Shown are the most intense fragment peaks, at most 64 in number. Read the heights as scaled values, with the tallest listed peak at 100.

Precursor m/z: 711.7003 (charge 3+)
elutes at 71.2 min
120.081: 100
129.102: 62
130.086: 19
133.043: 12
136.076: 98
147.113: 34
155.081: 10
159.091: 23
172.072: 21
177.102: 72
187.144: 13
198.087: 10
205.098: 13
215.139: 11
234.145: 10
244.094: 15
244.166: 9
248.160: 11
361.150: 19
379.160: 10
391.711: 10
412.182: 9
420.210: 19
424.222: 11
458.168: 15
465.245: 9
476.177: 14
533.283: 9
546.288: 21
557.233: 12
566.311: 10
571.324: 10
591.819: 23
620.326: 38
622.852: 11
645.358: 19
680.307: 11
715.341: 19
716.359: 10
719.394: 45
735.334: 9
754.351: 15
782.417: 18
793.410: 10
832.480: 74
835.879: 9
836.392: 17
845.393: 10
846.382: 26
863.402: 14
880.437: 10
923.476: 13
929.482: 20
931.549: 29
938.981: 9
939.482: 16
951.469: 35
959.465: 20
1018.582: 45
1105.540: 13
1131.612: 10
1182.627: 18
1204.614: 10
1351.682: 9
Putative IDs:
  DNRFFISAPGVFHVGVNEK (0.99)
Modifications: none
Monoisotopic mass: 2132.0803 Da
Matched intensity: 34%
Source protein: Complement C4B (Chido/Rodgers blood group) (LOC127366977, A0A8C4ES51)
Protein's organism: Dicentrarchus labrax
Observed mass: 2132.079 Da
Peak labels:
120.081: 100 = Imm-F
129.102: 62 = y1-H2O
130.086: 19 = y1-NH3
133.043: 12 = n/a
136.076: 98 = n/a
147.113: 34 = y1
155.081: 10 = n/a
159.091: 23 = n/a
172.072: 21 = n/a
177.102: 72 = n/a
187.144: 13 = n/a
198.087: 10 = n/a
205.098: 13 = n/a
215.139: 11 = n/a
234.145: 10 = n/a
244.094: 15 = n/a
244.166: 9 = n/a
248.160: 11 = n/a
361.150: 19 = n/a
379.160: 10 = n/a
391.711: 10 = y7++
412.182: 9 = n/a
420.210: 19 = n/a
424.222: 11 = n/a
458.168: 15 = n/a
465.245: 9 = y8++
476.177: 14 = n/a
533.283: 9 = n/a
546.288: 21 = y5
557.233: 12 = n/a
566.311: 10 = n/a
571.324: 10 = n/a
591.819: 23 = y11++
620.326: 38 = n/a
622.852: 11 = n/a
645.358: 19 = y6
680.307: 11 = n/a
715.341: 19 = n/a
716.359: 10 = n/a
719.394: 45 = n/a
735.334: 9 = n/a
754.351: 15 = n/a
782.417: 18 = y7
793.410: 10 = n/a
832.480: 74 = n/a
835.879: 9 = n/a
836.392: 17 = n/a
845.393: 10 = n/a
846.382: 26 = n/a
863.402: 14 = b7-NH3
880.437: 10 = b7
923.476: 13 = a8
929.482: 20 = y8
931.549: 29 = n/a
938.981: 9 = n/a
939.482: 16 = n/a
951.469: 35 = b8
959.465: 20 = n/a
1018.582: 45 = n/a
1105.540: 13 = b10
1131.612: 10 = n/a
1182.627: 18 = y11
1204.614: 10 = b11
1351.682: 9 = b12

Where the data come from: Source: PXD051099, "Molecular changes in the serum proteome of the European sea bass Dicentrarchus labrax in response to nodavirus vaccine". The biological material was derived from Dicentrarchus labrax. Digestion of the proteins employed trypsin. Acquisition was done on Orbitrap Exploris 480.